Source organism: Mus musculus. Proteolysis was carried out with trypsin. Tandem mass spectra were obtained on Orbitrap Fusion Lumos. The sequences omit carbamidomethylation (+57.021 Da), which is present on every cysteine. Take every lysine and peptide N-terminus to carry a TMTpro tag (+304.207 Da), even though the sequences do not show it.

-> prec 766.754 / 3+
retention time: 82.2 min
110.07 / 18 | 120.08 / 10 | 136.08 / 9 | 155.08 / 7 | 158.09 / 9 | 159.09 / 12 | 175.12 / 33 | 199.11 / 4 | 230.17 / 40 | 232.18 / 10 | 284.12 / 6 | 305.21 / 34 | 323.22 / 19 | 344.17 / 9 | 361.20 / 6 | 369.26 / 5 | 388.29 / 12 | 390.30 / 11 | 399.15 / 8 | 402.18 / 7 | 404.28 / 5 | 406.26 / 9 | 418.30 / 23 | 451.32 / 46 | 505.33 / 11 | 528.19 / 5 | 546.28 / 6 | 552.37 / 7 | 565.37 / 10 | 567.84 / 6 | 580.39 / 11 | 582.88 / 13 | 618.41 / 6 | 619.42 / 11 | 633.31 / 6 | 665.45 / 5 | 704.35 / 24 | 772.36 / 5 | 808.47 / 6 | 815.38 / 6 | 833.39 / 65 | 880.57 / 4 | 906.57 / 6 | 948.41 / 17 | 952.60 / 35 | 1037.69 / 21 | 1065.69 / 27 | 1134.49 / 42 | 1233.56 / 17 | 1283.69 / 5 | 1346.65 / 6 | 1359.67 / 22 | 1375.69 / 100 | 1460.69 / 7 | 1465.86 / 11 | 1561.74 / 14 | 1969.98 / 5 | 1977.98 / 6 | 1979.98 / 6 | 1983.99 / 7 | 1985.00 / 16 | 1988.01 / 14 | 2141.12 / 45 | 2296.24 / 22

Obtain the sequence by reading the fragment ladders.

Precursor neutral mass is 2297.240 Da (m/z 766.754, charge state 3+).

From the C-terminus, the y series, with water plus one proton (19.018) as its origin:
y1 175.12: +156.10 = R
y2 361.20: +186.08 = W
y4 546.28: +185.08 = perhaps A + N, or G + Q (order unknown)
y5 633.31: +87.03 = S
y6 704.35: +71.04 = A
y7 833.39: +129.04 = E
y8 948.41: +115.02 = D
y9 1134.49: +186.08 = W
y10 1233.56: +99.07 = V
y11 1346.65: +113.09 = L/I
y12 1460.69: +114.04 = N
y13 1561.74: +101.05 = T
Subtract the last y ion from the whole peptide (MH+): 736.51 = K(+304.21) with the terminal +304.21

b ladder from the N-terminus, baseline proton = 1.007:
b ion 952.60: +951.59 = an unresolved gap
b ion 1065.69: +113.09 = L/I
b ion 1465.86: +400.17 = an unresolved gap

These steps get as far as KTNLVWDEAS[185.08]WR, leaving the gaps open. L is written for L/I.

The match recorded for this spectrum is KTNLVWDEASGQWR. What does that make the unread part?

Gap 185.08 -> GQ (185.080)
Calculated mass 2297.241 Da; observed 2297.240 Da.

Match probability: 0.99
Peaks accounted for:
| m/z | ion |
|---|---|
| 175.12 | y1 |
| 361.20 | y2 |
| 546.28 | y4 |
| 633.31 | y5 |
| 704.35 | y6 |
| 833.39 | y7 |
| 948.41 | y8 |
| 1134.49 | y9 |
| 1233.56 | y10 |
| 1346.65 | y11 |
| 1460.69 | y12 |
| 1561.74 | y13 |
| 369.26 | b1(2+) |
| 952.60 | b3 |
| 1065.69 | b4 |
| 582.88 | b5(2+) |
| 1465.86 | b7 |
| 158.09 | y1-NH3 |
| 344.17 | y2-NH3 |
| 815.38 | y7-H2O |
| 772.36 | y13-H2O(2+) |
| 1037.69 | a4 |
| 159.09 | immonium W |
| 305.21 | whole tag |